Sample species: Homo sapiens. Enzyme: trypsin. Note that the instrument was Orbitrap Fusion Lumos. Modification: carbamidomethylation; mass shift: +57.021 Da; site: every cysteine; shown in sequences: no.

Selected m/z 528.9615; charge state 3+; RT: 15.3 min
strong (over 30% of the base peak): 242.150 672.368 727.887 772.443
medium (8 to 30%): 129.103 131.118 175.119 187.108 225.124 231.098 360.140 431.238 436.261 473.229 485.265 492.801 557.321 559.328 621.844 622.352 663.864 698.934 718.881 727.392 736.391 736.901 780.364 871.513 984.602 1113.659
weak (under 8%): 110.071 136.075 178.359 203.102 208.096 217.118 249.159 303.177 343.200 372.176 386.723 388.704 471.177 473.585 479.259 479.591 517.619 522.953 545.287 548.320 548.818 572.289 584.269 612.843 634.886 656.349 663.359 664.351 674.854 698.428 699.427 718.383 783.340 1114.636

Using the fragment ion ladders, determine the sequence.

Neutral mass 1583.863 Da (precursor m/z 528.9615, 3+).

y series, C-terminal residue first, counted from water plus a proton (19.018):
y1 175.119: +156.101 = R
y2 303.177: +128.058 = Q
y3 431.238: +128.061 = Q
y4 559.328: +128.090 = K
y6 772.443: +213.115 = a gap that may be G + R, or N + V (this step gives no order)
y7 871.513: +99.070 = V
y8 984.602: +113.089 = L/I
y9 1113.659: +129.057 = E
Between the last y ion and the whole peptide (MH+): 471.21 = an unassigned stretch

The b series goes from the N-terminus, and its starting value is a proton (1.007):
b2 242.150: +241.143 = a gap that may be L/I + Q (this step gives no order)
b3 343.200: +101.050 = T

The complement of y 1113.659 lies 129.02 from b 343.200: E

So far the sequence reads <241.143>TEELV<213.115>KQQR, with masses in place of the unread parts. Leu and Ile weigh the same, so both are written L.

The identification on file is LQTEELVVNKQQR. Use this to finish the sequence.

241.143 Da is LQ, whose residues add up to 241.143.
213.115 Da is VN, whose residues add up to 213.111.
Calculated mass 1583.863 Da; observed 1583.863 Da.

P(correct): 0.99
Interpreted peaks: y1 +R 175.119, y2 +Q 303.177, y3 +Q 431.238, y4 +K 559.328, y6 +VN 772.443, y6^2 386.723, y7 +V 871.513, y7^2 436.261, y8 +L 984.602, y8^2 492.801, y9 +E 1113.659, y9^2 557.321, y10^2 +E 621.844, y11^2 +T 672.368, y12^2 +Q 736.391, b2 +LQ 242.150, b3 +T 343.200, y5-17 656.349, y9-18^2 548.320, y9-17^2 548.818, y10-18^2 612.843, y11-18^2 663.359, y11-17^2 663.864, y12-18^2 727.392, y12-17^2 727.887, b2-17 225.124, prec-18^3 522.953, internal TE-28 203.102, internal TE 231.098, internal TEE 360.140, internal EEL 372.176